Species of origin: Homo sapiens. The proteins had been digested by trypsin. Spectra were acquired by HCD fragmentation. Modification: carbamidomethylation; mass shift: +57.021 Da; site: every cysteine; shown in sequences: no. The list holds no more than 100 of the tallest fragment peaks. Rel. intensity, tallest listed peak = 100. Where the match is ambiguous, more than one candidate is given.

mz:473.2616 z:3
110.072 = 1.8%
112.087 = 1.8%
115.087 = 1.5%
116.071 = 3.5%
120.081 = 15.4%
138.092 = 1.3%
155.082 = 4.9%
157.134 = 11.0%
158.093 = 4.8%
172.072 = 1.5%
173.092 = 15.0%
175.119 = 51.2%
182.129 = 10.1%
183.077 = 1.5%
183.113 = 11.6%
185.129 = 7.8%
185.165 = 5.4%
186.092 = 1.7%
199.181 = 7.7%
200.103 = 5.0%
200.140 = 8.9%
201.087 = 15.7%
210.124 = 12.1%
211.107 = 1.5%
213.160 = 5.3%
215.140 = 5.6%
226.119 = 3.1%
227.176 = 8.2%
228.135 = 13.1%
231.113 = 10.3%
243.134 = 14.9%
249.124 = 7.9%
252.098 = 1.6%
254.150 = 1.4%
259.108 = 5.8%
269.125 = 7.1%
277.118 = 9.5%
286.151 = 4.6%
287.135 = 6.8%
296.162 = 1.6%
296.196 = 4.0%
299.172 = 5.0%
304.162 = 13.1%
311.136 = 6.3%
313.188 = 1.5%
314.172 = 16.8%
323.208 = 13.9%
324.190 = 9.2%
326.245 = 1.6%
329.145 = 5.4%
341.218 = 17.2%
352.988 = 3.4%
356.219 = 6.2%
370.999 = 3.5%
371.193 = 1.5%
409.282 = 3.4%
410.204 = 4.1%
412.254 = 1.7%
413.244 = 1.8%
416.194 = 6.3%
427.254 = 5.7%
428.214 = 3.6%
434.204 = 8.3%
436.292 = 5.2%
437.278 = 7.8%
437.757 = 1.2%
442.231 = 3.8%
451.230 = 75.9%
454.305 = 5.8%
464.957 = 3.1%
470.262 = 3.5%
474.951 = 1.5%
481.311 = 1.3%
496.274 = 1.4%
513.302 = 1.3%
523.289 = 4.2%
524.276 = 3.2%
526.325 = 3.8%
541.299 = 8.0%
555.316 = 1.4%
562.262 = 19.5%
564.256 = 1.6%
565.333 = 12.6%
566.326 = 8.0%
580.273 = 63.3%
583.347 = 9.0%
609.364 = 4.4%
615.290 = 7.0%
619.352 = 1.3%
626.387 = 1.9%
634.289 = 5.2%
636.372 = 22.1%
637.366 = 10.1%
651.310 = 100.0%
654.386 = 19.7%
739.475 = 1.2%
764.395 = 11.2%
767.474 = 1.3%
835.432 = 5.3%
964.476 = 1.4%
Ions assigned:
ion	m/z
Imm-R-NH3	112.087
Imm-F	120.081
internal AL-CO	157.134
y1-NH3	158.093
internal EA-CO	173.092
y1	175.119
internal EA-H2O	183.077
internal AL	185.129
internal VI-CO	185.165
internal IL-CO	199.181
a2	200.140
internal EA	201.087
b2-H2O	210.124
b2-NH3	211.107
internal VI	213.160
internal LE-CO	215.140
y3++	226.119
internal IL	227.176
b2	228.135
internal LE	243.134
internal EF-CO	249.124
internal EF-H2O	259.108
internal EF	277.118
y2-H2O	286.151
y2-NH3	287.135
internal LEA-H2O	296.162
y2	304.162
internal LEA	314.172
b3-H2O	323.208
b3-NH3	324.190
internal VIL	326.245
b3	341.218
internal ILE	356.219
internal ILEA	427.254
y3-NH3	434.204
b4-H2O	436.292
b4-NH3	437.278
y3	451.230
b4	454.305
y4-H2O	562.262
b5-H2O	565.333
y4	580.273
b5	583.347
a6	626.387
y5-NH3	634.289
b6-H2O	636.372
y5	651.310
b6	654.386
a7	739.475
y6	764.395
b7	767.474
y7	835.432
y8	964.476
Best hit: QVILEALAEFER, 0.99
Modifications: none
Elemental formula: C64H104N16O20
Calculated monoisotopic mass: 1416.7613 Da
Mass error: +1.2 ppm
Intensity explained: 79%
Organism: Homo sapiens